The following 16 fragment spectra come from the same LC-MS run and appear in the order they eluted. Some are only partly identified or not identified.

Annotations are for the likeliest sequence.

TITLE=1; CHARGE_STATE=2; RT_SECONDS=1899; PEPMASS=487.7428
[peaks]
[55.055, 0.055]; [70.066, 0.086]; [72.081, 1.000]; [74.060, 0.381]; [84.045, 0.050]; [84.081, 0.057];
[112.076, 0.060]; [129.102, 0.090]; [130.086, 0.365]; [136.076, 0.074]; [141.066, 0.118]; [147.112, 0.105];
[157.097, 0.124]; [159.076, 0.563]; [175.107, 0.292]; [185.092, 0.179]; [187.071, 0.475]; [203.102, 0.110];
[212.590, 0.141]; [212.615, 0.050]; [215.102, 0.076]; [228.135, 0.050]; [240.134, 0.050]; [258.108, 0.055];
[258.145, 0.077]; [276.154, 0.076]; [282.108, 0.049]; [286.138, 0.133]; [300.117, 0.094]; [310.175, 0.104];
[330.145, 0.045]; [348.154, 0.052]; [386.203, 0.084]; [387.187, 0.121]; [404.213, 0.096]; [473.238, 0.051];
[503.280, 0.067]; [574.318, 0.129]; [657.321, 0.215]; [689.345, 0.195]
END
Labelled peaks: 147.11 is y1 +K | 276.15 is y2 +E | 404.21 is y3 +Q | 503.28 is y4 +V | 574.32 is y5 +A | 689.35 is y6 +D | 187.07 is b2 +DA | 286.14 is b3 +V | 129.10 is y1-H2O | 130.09 is y1-NH3 | 386.20 is y3-H2O | 387.19 is y3-NH3 | 159.08 is a2 | 258.15 is a3 | 215.10 is int(VD) | 228.14 is int(VQ) | 258.11 is int(QE) | 72.08 is Imm-V | 84.05 is Imm-E-H2O | 84.08 is Imm-K-NH3
ID: DAVDAVQEK
Certainty: near certain, 99%
Share of listed intensity explained: 62%
Backbone bonds with an ion: 7 of 8
Observed mass: 973.471 Da
Order taken from the database: D1-A2

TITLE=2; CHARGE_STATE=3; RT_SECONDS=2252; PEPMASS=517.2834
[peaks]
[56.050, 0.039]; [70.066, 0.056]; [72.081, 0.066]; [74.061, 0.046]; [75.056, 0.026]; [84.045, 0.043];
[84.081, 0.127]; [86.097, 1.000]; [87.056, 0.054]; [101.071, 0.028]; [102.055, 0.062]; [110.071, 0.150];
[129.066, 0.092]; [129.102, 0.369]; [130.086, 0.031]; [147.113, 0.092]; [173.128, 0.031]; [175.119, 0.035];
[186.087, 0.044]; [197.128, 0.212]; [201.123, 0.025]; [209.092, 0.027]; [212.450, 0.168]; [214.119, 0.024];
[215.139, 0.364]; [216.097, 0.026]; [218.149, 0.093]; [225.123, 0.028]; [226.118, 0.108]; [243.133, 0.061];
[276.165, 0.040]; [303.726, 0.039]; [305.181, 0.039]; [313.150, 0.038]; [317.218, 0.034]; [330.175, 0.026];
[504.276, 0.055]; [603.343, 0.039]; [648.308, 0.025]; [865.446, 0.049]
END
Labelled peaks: 147.11 is y1 +K | 74.06 is y1 2+ | 218.15 is y2 +A | 317.22 is y3 +V | 865.45 is y8 | 243.13 is b2 +EI | 129.10 is y1-H2O | 130.09 is y1-NH3 | 201.12 is y2-NH3 | 225.12 is b2-H2O | 102.06 is a1 | 215.14 is a2 | 186.09 is int(QG) | 330.18 is int(SNK) | 648.31 is int(PEQGHV) | 70.07 is Imm-P | 72.08 is Imm-V | 84.05 is Imm-E-H2O | 84.08 is Imm-K-NH3 | 86.10 is Imm-L/I | 87.06 is Imm-N | 101.07 is Imm-Q | 110.07 is Imm-H
ID: EILSNKPEQGHVAK
Certainty: very likely, 90%
Share of listed intensity explained: 73%
Backbone bonds with an ion: 5 of 13
Observed mass: 1548.828 Da
Order taken from the database: E1-I2, L3-K6, P7-H11

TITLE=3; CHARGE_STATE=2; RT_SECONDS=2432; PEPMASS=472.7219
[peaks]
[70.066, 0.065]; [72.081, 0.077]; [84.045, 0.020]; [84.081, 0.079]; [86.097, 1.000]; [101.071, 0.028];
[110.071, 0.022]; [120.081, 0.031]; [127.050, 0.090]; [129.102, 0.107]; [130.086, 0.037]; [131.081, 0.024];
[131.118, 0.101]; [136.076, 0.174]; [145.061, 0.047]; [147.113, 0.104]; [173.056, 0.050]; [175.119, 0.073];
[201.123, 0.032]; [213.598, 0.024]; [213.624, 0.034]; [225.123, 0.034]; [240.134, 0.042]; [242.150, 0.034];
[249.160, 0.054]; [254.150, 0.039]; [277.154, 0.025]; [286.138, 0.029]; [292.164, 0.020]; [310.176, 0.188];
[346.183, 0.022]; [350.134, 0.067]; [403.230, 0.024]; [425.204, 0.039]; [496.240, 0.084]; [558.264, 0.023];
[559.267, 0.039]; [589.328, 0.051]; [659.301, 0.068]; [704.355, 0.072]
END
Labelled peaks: 147.11 is y1 +K | 310.18 is y2 +Y | 425.20 is y3 +D | 496.24 is y4 +A | 659.30 is y5 +Y | 173.06 is b2 +GD | 286.14 is b3 +L | 129.10 is y1-H2O | 130.09 is y1-NH3 | 292.16 is y2-H2O | 145.06 is a2 | 249.16 is int(LY-CO) | 277.15 is int(LY) | 350.13 is int(YAD) | 84.08 is Imm-K-NH3 | 86.10 is Imm-L/I | 136.08 is Imm-Y
ID: GDLYADYK
Certainty: near certain, 99%
Share of listed intensity explained: 68%
Backbone bonds with an ion: 6 of 7
Observed mass: 943.429 Da
Order taken from the database: G1-D2

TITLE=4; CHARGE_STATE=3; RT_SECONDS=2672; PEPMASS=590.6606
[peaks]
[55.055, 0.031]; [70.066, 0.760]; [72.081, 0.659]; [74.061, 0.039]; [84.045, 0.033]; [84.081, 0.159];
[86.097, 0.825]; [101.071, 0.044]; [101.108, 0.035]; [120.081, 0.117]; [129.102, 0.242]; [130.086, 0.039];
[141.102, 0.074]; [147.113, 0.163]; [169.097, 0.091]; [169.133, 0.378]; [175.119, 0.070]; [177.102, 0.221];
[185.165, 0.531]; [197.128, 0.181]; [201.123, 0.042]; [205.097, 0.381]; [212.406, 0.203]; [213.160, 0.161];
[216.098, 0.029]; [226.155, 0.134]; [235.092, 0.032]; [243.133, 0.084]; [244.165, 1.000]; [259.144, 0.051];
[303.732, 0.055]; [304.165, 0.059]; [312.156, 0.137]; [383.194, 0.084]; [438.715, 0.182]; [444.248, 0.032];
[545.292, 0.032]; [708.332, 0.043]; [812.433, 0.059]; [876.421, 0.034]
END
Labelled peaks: 147.11 is y1 +K | 74.06 is y1 2+ | 244.17 is y2 +P | 213.16 is b2 +IV | 812.43 is b16 2+ | 129.10 is y1-H2O | 130.09 is y1-NH3 | 226.16 is y2-H2O | 185.17 is a2 | 169.13 is int(VP-CO) | 197.13 is int(VP) | 201.12 is int(SL) | 216.10 is int(SQ) | 312.16 is int(PVD) | 383.19 is int(PVDA) | 444.25 is int(SLKD) | 70.07 is Imm-P | 72.08 is Imm-V | 84.05 is Imm-Q-NH3 | 84.08 is Imm-K-NH3 | 86.10 is Imm-L/I | 101.07 is Imm-Q | 101.11 is Imm-K
ID: IVPVDASQTATSLKDPK
Certainty: toss-up, 60%
Could also be: none of these (toss-up, 40%)
Observed mass: 1768.960 Da

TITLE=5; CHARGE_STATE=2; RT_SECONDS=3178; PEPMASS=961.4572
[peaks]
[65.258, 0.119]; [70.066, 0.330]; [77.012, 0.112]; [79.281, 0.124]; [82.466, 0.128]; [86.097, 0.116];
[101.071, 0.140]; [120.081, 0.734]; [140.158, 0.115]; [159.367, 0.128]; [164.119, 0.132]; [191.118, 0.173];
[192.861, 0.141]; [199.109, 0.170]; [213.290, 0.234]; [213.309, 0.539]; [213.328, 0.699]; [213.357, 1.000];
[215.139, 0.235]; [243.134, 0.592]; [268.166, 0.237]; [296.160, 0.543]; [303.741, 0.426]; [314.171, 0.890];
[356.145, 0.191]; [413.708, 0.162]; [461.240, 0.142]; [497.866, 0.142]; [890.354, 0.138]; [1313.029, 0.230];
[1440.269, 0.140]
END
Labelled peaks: 243.13 is b2 +EL | 314.17 is b3 +A | 461.24 is b4 +F | 296.16 is b3-H2O | 215.14 is a2 | 356.15 is int(PEE) | 70.07 is Imm-P | 86.10 is Imm-L/I | 101.07 is Imm-Q | 120.08 is Imm-F
ID: ELAFPEETTDSQLENAK
Certainty: toss-up, 60%
Could also be: none of these (toss-up, 40%)
Observed mass: 1920.900 Da

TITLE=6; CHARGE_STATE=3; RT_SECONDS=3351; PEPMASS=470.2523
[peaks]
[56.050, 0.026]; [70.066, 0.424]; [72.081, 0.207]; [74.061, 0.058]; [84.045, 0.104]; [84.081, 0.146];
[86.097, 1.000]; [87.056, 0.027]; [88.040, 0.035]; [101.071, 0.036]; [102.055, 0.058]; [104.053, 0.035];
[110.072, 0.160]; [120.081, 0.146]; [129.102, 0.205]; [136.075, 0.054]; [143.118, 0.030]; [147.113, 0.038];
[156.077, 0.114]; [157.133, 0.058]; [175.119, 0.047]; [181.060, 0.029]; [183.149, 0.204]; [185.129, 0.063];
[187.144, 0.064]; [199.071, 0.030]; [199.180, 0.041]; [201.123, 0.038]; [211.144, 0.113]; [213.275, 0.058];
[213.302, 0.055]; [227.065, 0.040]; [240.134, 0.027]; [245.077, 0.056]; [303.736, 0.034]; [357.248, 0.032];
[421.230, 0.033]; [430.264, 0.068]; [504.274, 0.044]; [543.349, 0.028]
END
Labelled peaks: 175.12 is y1 +R | 504.27 is y4 +EIS | 421.23 is y7 2+ +LSH | 245.08 is b2 +ED | 227.07 is b2-H2O | 102.06 is a1 | 183.15 is int(LP-CO) | 201.12 is int(LS) | 211.14 is int(LP) | 70.07 is Imm-P | 84.05 is Imm-E-H2O | 86.10 is Imm-L/I | 88.04 is Imm-D | 110.07 is Imm-H
ID: EDLPILSHEISR
Certainty: very likely, 90%
Share of listed intensity explained: 58%
Backbone bonds with an ion: 4 of 11
Observed mass: 1407.735 Da
Order taken from the database: E1-D2, L3-I5, L6-H8, E9-S11

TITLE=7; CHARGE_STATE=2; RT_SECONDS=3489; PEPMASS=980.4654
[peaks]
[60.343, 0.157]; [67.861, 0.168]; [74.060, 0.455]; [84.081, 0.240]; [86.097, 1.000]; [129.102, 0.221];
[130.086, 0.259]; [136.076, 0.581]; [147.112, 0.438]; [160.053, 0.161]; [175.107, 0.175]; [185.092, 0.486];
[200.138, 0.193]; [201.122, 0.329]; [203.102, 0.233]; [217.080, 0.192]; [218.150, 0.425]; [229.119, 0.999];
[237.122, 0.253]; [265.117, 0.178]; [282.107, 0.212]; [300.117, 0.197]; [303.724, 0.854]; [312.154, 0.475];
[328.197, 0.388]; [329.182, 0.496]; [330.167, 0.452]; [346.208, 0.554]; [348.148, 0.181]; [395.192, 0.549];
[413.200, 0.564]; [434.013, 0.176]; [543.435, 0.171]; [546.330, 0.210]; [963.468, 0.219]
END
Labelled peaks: 147.11 is y1 +K | 218.15 is y2 +A | 346.21 is y3 +Q | 546.33 is y5 +SI | 229.12 is b2 +LD | 330.17 is b3 +T | 129.10 is y1-H2O | 130.09 is y1-NH3 | 200.14 is y2-H2O | 328.20 is y3-H2O | 329.18 is y3-NH3 | 312.15 is b3-H2O | 413.20 is b4-H2O | 201.12 is a2 | 175.11 is int(TT-CO) | 185.09 is int(TT-H2O) | 203.10 is int(TT) | 217.08 is int(DT) | 237.12 is int(TY-CO) | 265.12 is int(TY) | 74.06 is Imm-T | 84.08 is Imm-K-NH3 | 86.10 is Imm-L/I | 136.08 is Imm-Y
ID: LDTTYDDFINTDSIQAK
Certainty: very likely, 90%
Share of listed intensity explained: 76%
Backbone bonds with an ion: 6 of 16
Observed mass: 1958.916 Da
Order taken from the database: L1-D2, T4-D12, S13-I14

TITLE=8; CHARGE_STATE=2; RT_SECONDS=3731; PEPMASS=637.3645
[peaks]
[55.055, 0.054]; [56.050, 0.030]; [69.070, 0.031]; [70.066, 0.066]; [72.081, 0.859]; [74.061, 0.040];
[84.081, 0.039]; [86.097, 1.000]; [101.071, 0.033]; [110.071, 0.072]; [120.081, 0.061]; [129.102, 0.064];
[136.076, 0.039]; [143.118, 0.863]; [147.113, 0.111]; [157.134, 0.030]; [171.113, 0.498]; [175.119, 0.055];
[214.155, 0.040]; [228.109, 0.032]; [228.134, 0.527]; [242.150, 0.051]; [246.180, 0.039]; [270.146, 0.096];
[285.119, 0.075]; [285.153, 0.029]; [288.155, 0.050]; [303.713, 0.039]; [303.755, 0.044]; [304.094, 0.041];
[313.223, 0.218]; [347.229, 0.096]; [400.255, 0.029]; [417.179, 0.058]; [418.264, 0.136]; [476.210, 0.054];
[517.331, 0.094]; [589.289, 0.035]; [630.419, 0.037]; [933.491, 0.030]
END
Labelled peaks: 147.11 is y1 +K | 246.18 is y2 +V | 347.23 is y3 +T | 418.26 is y4 +A | 517.33 is y5 +V | 630.42 is y6 +I | 171.11 is b2 +VA | 228.13 is b3 +G | 129.10 is y1-H2O | 400.26 is y4-H2O | 143.12 is a2 | 242.15 is int(AGI) | 304.09 is int(GDM) | 417.18 is int(IGDM) | 72.08 is Imm-V | 74.06 is Imm-T | 84.08 is Imm-K-NH3 | 86.10 is Imm-L/I
ID: VAGIGDMIVATVK
Certainty: near certain, 99%
Share of listed intensity explained: 79%
Backbone bonds with an ion: 8 of 12
Observed mass: 1272.714 Da
Order taken from the database: V1-A2, I4-M7

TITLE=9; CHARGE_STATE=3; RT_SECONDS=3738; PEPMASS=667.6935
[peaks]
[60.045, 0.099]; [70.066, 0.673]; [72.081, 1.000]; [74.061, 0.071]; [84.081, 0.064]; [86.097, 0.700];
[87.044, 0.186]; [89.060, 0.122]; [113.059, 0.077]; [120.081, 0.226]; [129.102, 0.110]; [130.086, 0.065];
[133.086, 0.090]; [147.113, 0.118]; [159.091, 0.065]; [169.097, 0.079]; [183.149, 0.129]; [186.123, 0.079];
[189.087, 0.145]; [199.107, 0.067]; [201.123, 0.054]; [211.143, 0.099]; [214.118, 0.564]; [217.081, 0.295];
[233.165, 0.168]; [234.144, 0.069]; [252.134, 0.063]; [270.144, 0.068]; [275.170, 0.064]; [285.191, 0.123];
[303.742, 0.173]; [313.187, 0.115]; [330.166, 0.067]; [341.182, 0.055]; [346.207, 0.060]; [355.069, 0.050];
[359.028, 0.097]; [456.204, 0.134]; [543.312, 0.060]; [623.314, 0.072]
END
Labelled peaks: 147.11 is y1 +K | 74.06 is y1 2+ | 275.17 is y3 +GA | 346.21 is y4 +A | 623.31 is y6 +NY | 214.12 is b3 +GGV | 313.19 is b4 +V | 129.10 is y1-H2O | 130.09 is y1-NH3 | 201.12 is y2-NH3 | 186.12 is a3 | 285.19 is a4 | 183.15 is int(PL-CO) | 199.11 is int(PT) | 211.14 is int(PL) | 252.13 is int(PTA-H2O) | 270.14 is int(PTA) | 341.18 is int(PTAA) | 60.05 is Imm-S | 70.07 is Imm-P | 72.08 is Imm-V | 84.08 is Imm-K-NH3 | 86.10 is Imm-L/I
ID: GGVVPTAADLSPLTVNYAGAK
Certainty: very likely, 90%
Share of listed intensity explained: 68%
Backbone bonds with an ion: 6 of 20
Observed mass: 2000.059 Da
Order taken from the database: G1-V3, P5-V15, N16-Y17, G19-A20

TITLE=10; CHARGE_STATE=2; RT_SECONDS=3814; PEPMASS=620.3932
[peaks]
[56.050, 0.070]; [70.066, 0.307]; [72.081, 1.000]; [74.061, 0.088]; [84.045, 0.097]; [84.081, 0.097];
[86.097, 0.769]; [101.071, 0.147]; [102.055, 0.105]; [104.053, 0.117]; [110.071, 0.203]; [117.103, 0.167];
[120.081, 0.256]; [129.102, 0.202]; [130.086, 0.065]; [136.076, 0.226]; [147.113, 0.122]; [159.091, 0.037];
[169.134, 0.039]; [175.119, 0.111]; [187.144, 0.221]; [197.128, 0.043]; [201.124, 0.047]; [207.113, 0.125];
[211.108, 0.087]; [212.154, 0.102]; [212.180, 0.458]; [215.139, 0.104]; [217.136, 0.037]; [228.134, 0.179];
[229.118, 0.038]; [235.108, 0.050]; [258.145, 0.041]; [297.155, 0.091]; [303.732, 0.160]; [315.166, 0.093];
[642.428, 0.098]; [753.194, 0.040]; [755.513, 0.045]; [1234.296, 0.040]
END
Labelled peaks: 175.12 is y1 +R | 642.43 is y6 | 755.51 is y7 +L | 228.13 is b2 +VQ | 315.17 is b3 +S | 211.11 is b2-NH3 | 297.16 is b3-H2O | 258.15 is int(SVA) | 72.08 is Imm-V | 84.05 is Imm-Q-NH3 | 86.10 is Imm-L/I | 101.07 is Imm-Q
ID: VQSVALGLIIAR
Certainty: very likely, 90%
Share of listed intensity explained: 44%
Backbone bonds with an ion: 5 of 11
Observed mass: 1238.772 Da
Order taken from the database: V1-Q2, V4-A5, G7-A11

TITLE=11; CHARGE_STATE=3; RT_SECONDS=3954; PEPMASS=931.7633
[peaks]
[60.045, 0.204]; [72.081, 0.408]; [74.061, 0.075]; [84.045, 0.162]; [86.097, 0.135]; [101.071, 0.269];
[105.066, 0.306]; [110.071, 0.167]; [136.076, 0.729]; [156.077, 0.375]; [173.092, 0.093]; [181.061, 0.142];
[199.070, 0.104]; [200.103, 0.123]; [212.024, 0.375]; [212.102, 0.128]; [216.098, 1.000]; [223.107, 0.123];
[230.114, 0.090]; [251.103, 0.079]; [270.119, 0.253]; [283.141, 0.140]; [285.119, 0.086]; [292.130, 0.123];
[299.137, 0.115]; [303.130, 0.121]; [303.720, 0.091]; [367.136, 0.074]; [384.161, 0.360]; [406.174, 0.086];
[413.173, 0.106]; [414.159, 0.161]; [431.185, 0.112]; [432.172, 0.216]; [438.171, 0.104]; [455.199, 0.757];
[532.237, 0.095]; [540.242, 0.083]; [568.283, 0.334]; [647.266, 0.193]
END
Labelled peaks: 156.08 is y1 +H | 270.12 is y2 +N | 384.16 is y3 +N | 455.20 is y4 +A | 568.28 is y5 +L | 216.10 is b2 +SQ | 303.13 is b3 +S | 431.19 is b4 +Q | 532.24 is b5 +T | 647.27 is b6 +D | 367.14 is y3-NH3 | 438.17 is y4-NH3 | 199.07 is b2-NH3 | 285.12 is b3-H2O | 413.17 is b4-H2O | 414.16 is b4-NH3 | 60.05 is a1 | 173.09 is int(TA) | 200.10 is int(AQ) | 212.10 is int(QT-H2O) | 223.11 is int(SY-CO) | 230.11 is int(QT) | 251.10 is int(SY) | 292.13 is int(YQ) | 406.17 is int(YQN) | 432.17 is int(SQTD) | 540.24 is int(PDGAAQ) | 72.08 is Imm-V | 74.06 is Imm-T | 84.05 is Imm-Q-NH3 | 86.10 is Imm-L/I | 101.07 is Imm-Q | 110.07 is Imm-H | 136.08 is Imm-Y
ID: SQSQTDPDGAAQTAVSYYQNLLANNH
Certainty: very likely, 90%
Share of listed intensity explained: 87%
Backbone bonds with an ion: 10 of 25
Observed mass: 2792.268 Da
Order taken from the database: S1-Q2, P7-L21

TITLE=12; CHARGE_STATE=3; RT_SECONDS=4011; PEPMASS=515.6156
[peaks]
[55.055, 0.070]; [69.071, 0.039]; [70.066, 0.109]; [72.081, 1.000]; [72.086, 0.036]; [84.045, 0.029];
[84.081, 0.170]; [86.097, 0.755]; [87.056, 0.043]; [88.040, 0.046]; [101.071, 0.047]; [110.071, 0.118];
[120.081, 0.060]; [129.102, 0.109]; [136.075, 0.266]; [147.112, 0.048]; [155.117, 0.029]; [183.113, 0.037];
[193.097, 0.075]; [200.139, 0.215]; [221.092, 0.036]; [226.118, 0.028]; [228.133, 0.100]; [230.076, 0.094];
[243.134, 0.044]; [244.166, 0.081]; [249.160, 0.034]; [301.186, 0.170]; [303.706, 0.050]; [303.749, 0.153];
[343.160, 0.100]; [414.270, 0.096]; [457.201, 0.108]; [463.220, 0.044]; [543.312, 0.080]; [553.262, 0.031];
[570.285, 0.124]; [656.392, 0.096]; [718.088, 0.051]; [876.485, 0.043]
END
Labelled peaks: 147.11 is y1 +K | 244.17 is y2 +P | 301.19 is y3 +G | 414.27 is y4 +I | 543.31 is y5 +E | 656.39 is y6 +I | 876.49 is y8 +GY | 228.13 is b2 +NI | 343.16 is b3 +D | 457.20 is b4 +N | 570.29 is b5 +L | 129.10 is y1-H2O | 553.26 is b5-NH3 | 87.06 is a1 | 200.14 is a2 | 193.10 is int(GY-CO) | 221.09 is int(GY) | 230.08 is int(DN) | 243.13 is int(IE) | 463.22 is int(GYIE) | 70.07 is Imm-P | 72.08 is Imm-V | 84.05 is Imm-E-H2O | 84.08 is Imm-K-NH3 | 86.10 is Imm-L/I | 88.04 is Imm-D | 136.08 is Imm-Y
ID: NIDNLVGYIEIGPK
Certainty: near certain, 99%
Share of listed intensity explained: 85%
Backbone bonds with an ion: 11 of 13
Observed mass: 1543.825 Da
Order taken from the database: N1-I2, G7-Y8

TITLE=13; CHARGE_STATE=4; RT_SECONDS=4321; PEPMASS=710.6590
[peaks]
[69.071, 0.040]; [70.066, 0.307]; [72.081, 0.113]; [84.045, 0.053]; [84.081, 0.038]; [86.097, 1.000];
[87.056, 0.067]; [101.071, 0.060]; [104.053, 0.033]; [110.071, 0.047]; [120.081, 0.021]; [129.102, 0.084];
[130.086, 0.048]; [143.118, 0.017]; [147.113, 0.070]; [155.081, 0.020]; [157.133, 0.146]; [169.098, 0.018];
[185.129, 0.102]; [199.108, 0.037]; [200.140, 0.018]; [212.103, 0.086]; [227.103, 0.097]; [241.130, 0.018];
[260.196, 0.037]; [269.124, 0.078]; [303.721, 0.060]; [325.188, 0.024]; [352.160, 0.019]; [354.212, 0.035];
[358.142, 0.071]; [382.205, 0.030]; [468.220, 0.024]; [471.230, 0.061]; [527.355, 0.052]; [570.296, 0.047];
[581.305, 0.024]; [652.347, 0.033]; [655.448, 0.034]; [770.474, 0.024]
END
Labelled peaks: 147.11 is y1 +K | 260.20 is y2 +L | 527.36 is y5 +PAV | 655.45 is y6 +K | 770.47 is y7 +D | 185.13 is b2 +IA | 652.35 is b6 | 581.31 is b11 2+ | 129.10 is y1-H2O | 130.09 is y1-NH3 | 157.13 is a2 | 155.08 is int(GP) | 169.10 is int(PA) | 199.11 is int(PE-CO) | 212.10 is int(PN) | 227.10 is int(PE) | 269.12 is int(GPN) | 325.19 is int(PNL) | 358.14 is int(PEM) | 468.22 is int(TTHQ) | 471.23 is int(LPEM) | 570.30 is int(PEMLV) | 70.07 is Imm-P | 72.08 is Imm-V | 84.05 is Imm-E-H2O | 84.08 is Imm-K-NH3 | 86.10 is Imm-L/I | 87.06 is Imm-N | 101.07 is Imm-Q | 104.05 is Imm-M | 110.07 is Imm-H
ID: IATTHQIQGPNLPEMLVLLDKPAVLK
Certainty: very likely, 90%
Share of listed intensity explained: 92%
Backbone bonds with an ion: 8 of 25
Observed mass: 2838.607 Da
Order taken from the database: I1-A2, T3-Q6, I7-N11, L12-L19, P22-V24

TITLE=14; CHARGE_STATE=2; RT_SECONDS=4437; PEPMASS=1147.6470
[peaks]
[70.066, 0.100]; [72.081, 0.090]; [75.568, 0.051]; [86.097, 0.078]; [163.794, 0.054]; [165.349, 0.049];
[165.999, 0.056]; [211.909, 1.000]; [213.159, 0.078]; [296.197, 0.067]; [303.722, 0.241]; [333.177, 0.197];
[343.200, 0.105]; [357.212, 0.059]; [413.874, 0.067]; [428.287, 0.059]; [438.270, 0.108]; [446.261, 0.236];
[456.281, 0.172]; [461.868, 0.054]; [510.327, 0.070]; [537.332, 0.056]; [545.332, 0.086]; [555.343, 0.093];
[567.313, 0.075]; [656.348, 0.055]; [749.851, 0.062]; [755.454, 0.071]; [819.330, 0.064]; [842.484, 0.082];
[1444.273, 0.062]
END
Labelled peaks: 333.18 is y3 +GEK | 446.26 is y4 +L | 545.33 is y5 +V | 755.45 is y7 +PI | 842.48 is y8 +S | 213.16 is b2 +VL | 456.28 is b5 +TAA | 555.34 is b6 +V | 296.20 is b3-H2O | 438.27 is b5-H2O | 537.33 is b6-H2O | 428.29 is a5 | 357.21 is int(LTAA) | 70.07 is Imm-P | 72.08 is Imm-V | 86.10 is Imm-L/I
ID: VLTAAVELAQEDLVSPIVLGEK
Certainty: very likely, 90%
Share of listed intensity explained: 44%
Backbone bonds with an ion: 8 of 21
Observed mass: 2293.279 Da
Order taken from the database: V1-L2, T3-A5, E7-V14, P16-I17, G20-K22

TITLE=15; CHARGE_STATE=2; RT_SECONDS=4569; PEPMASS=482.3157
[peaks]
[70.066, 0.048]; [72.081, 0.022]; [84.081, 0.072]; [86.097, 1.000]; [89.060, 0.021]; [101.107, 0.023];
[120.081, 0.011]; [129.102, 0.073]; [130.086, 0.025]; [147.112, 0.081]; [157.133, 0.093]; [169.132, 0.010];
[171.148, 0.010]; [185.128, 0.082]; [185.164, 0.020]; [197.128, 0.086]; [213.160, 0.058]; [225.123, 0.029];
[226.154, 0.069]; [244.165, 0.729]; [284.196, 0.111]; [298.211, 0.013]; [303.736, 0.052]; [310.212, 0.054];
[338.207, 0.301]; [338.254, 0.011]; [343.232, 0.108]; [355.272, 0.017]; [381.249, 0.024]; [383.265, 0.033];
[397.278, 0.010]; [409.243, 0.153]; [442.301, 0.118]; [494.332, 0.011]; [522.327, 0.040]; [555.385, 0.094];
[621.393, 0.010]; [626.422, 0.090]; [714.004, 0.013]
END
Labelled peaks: 147.11 is y1 +K | 244.17 is y2 +P | 343.23 is y3 +V | 442.30 is y4 +V | 555.39 is y5 +I | 626.42 is y6 +A | 225.12 is b2 +(pyro)-QL | 338.21 is b3 +L | 409.24 is b4 +A | 522.33 is b5 +I | 621.39 is b6 +V | 129.10 is y1-H2O | 130.09 is y1-NH3 | 226.15 is y2-H2O | 197.13 is a2 | 310.21 is a3 | 381.25 is a4 | 494.33 is a5 | 157.13 is int(LA-CO) | 185.13 is int(LA) | 185.16 is int(IV-CO) | 213.16 is int(IV) | 284.20 is int(AIV) | 298.21 is int(LLA) | 383.27 is int(AIVV) | 397.28 is int(LAIV) | 70.07 is Imm-P | 72.08 is Imm-V | 84.08 is Imm-K-NH3 | 86.10 is Imm-L/I | 101.11 is Imm-K
ID: (pyro)-QLLAIVVPK
Certainty: near certain, 99%
Share of listed intensity explained: 96%
Backbone bonds with an ion: 7 of 8
Observed mass: 962.617 Da
Order taken from the database: Q1-L2

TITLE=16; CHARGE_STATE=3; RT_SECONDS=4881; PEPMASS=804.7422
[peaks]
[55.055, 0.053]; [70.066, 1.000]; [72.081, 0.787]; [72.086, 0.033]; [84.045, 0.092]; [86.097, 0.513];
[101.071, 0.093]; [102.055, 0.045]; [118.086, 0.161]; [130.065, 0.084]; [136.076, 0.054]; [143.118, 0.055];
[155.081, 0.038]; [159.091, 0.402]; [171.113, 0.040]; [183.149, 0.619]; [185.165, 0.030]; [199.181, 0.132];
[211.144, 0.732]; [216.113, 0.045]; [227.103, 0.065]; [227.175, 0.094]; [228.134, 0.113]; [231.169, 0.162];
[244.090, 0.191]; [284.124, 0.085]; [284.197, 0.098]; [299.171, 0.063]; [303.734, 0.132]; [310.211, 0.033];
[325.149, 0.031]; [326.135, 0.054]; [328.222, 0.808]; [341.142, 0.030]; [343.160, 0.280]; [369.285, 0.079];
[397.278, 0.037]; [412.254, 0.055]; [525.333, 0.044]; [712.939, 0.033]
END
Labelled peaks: 118.09 is y1 +V | 231.17 is y2 +L | 328.22 is y3 +P | 227.18 is b2 +LI | 284.20 is b3 +G | 397.28 is b4 +I | 525.33 is b5 +Q | 310.21 is y3-H2O | 199.18 is a2 | 369.29 is a4 | 143.12 is int(IG-CO) | 155.08 is int(GP) | 171.11 is int(IG) | 183.15 is int(PL-CO) | 211.14 is int(PL) | 227.10 is int(PE) | 228.13 is int(VQ) | 284.12 is int(EGP) | 299.17 is int(GIQ) | 343.16 is int(VQD) | 412.25 is int(IGIQ) | 70.07 is Imm-P | 72.08 is Imm-V | 84.05 is Imm-E-H2O | 86.10 is Imm-L/I | 101.07 is Imm-Q | 102.06 is Imm-E | 136.08 is Imm-Y | 159.09 is Imm-W
ID: LIGIQYGDQEGPEGWVQDVPLV
Certainty: very likely, 90%
Share of listed intensity explained: 90%
Backbone bonds with an ion: 7 of 21
Observed mass: 2411.205 Da
Order taken from the database: Y6-V19

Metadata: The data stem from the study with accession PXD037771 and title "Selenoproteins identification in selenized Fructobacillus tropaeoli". Taxon: Fructobacillus tropaeoli. The peptides come from proteins digested with trypsin. Spectra from Q Exactive HF, fragmentation method HCD.